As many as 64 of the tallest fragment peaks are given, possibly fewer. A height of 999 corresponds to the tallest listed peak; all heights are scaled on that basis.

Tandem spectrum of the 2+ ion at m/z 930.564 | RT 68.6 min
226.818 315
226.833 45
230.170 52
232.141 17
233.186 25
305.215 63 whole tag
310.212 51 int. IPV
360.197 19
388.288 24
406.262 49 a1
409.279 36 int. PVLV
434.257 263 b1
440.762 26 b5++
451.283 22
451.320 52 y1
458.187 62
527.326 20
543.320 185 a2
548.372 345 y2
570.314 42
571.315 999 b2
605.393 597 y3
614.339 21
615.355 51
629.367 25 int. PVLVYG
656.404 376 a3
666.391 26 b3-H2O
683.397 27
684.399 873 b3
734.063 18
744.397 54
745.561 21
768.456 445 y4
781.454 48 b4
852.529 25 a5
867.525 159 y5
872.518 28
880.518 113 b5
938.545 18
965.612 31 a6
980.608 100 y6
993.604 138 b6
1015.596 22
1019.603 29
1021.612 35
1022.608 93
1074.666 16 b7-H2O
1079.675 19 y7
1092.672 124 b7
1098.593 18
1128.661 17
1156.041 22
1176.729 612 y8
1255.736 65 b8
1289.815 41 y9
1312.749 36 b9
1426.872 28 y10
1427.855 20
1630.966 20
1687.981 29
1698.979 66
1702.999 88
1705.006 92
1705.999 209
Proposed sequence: (tmtpro)-EHIPVLVYGPK(tmtpro), probability 99%
Chemical formula: C76[13C]14H144N16[15N]4O21
Theoretical neutral mass: 1859.1166 Da
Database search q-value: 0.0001
Observed mass: 1859.113 Da

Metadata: Proteolysis was carried out with trypsin. Mass spectrometer: Orbitrap Fusion Lumos.